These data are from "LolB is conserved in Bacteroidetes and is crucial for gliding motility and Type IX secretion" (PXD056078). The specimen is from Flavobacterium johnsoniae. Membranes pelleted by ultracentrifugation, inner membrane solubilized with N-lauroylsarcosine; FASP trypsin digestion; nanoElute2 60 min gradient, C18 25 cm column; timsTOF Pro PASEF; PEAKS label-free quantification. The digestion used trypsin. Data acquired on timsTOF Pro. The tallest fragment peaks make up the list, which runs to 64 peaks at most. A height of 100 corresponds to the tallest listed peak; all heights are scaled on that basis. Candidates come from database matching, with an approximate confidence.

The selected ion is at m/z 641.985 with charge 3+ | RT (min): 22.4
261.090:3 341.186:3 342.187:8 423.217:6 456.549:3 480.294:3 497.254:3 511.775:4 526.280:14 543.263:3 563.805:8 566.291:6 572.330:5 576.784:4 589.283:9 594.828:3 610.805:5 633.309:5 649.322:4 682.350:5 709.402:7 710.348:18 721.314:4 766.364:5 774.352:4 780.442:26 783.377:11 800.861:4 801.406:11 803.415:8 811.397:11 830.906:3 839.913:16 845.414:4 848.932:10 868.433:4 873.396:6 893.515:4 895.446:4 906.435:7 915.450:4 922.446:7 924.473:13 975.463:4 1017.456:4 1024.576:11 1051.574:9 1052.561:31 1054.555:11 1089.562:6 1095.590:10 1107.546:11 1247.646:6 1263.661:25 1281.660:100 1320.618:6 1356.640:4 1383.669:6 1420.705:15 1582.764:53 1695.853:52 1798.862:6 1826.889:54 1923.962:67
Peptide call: no peptide assigned